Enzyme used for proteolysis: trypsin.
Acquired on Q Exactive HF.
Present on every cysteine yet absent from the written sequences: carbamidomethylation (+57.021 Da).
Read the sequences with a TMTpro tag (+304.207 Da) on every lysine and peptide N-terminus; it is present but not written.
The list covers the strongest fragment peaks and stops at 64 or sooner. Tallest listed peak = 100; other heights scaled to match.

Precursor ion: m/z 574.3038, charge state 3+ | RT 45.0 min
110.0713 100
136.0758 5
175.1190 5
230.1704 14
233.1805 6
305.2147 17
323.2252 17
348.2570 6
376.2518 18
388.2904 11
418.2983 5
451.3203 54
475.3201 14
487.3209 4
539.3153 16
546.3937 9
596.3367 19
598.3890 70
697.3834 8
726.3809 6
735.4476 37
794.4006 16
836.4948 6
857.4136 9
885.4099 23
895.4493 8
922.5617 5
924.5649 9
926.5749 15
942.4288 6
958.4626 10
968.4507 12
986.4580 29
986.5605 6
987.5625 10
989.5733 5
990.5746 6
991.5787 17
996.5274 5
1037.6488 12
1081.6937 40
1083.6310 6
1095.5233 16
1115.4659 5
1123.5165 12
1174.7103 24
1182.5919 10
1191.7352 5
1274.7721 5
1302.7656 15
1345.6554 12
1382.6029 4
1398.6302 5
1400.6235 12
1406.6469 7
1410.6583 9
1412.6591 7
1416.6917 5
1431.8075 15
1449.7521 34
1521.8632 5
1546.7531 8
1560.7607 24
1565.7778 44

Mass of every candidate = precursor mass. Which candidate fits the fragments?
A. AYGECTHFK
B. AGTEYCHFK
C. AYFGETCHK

A; AYGECTHFK. Matches (b and y ions) = 13 for A, 7 for B and 5 for C.

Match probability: 99%
Matched peaks:
Imm-H 110.0713
Imm-Y 136.0758
cleaved tag 305.2147
a1 348.2570
b1 376.2518
y1 451.3203
b2 539.3153
b3 596.3367
y2 598.3890
y3 735.4476
y4 836.4948
a5 857.4136
b5 885.4099
a6 958.4626
b6-H2O 968.4507
b6 986.4580
y5 996.5274
a7 1095.5233
b7 1123.5165
y7 1182.5919
y8 1345.6554